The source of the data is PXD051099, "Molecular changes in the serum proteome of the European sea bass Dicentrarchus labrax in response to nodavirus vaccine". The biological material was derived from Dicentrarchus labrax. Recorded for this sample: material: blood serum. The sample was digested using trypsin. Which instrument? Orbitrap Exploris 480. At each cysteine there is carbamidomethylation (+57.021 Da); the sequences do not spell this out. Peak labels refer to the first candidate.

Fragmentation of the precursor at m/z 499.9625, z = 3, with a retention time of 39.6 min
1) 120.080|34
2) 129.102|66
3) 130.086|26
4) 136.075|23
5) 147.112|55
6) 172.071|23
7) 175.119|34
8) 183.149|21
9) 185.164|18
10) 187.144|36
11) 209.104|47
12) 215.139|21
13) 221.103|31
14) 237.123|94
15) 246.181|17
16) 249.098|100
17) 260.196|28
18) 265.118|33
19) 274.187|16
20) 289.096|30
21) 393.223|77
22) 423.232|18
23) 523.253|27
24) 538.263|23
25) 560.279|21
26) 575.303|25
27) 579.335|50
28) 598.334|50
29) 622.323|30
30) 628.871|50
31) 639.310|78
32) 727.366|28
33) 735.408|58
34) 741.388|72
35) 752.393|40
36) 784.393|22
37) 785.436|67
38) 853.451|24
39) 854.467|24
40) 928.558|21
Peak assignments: y1 (175.119), y2 (274.187), y8 (928.558), y10 2+ (579.335), y11 2+ (628.871)
Candidate: GAIVTQGLKQVEVR
Est. probability: 0.90
Mods: none
Theoretical neutral mass: 1496.8675 Da
Mass error: -1.2 ppm
Matched intensity: 11%
Taxon: Dicentrarchus labrax
Order not fixed by the main ion series: G1-I3, T5-Q6, G7-E12